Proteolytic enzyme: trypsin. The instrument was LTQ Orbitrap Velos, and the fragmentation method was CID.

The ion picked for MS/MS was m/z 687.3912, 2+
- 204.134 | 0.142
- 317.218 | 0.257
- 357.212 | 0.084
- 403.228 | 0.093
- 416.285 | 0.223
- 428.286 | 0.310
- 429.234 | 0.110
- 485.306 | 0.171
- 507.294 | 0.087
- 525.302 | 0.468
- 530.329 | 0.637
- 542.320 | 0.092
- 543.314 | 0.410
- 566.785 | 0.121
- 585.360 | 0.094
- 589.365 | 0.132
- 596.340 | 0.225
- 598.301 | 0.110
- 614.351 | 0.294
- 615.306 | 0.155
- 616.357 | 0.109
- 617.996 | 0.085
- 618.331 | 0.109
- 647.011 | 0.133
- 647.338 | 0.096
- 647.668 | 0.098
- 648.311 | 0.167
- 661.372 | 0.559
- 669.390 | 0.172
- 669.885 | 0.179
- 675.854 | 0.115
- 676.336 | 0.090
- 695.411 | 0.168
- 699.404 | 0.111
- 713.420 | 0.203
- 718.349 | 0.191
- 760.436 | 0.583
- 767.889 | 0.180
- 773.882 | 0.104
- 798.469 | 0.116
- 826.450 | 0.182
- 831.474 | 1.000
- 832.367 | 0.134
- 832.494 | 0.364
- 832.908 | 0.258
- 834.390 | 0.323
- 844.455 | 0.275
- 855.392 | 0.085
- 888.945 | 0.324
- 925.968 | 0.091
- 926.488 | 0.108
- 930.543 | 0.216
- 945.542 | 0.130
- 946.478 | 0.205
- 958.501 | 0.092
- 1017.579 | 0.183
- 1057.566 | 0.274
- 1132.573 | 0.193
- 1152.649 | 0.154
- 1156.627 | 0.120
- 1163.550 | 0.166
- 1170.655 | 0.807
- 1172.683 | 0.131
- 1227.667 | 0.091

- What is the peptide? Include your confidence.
  AALTSVAVMNVIGK
Confidence in the match: 0.99

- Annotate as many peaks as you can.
  204.134: y2
317.218: y3
357.212: b4
416.285: y4
525.302: b6-H2O
530.329: y5
543.314: b6
596.340: b7-H2O
614.351: b7
616.357: y12 2+
661.372: y6
695.411: b8-H2O
713.420: b8
760.436: y7
826.450: b9-H2O
831.474: y8
844.455: b9
930.543: y9
958.501: b10
1017.579: y10
1057.566: b11
1152.649: b12-H2O
1170.655: b12
1227.667: b13

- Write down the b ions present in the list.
  b4, b6, b7, b8, b9, b10, b11, b12 and b13.

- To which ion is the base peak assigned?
  m/z 831.474 corresponds to y8, i.e. the last 8 residues (AVMNVIGK), charge 1+.

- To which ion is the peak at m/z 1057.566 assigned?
  For m/z 1057.566, the assignment is b11: the first 11 residues (AALTSVAVMNV), charge 1+.

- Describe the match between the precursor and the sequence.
  Error in ppm: -5.1 (calculated m/z 687.3947).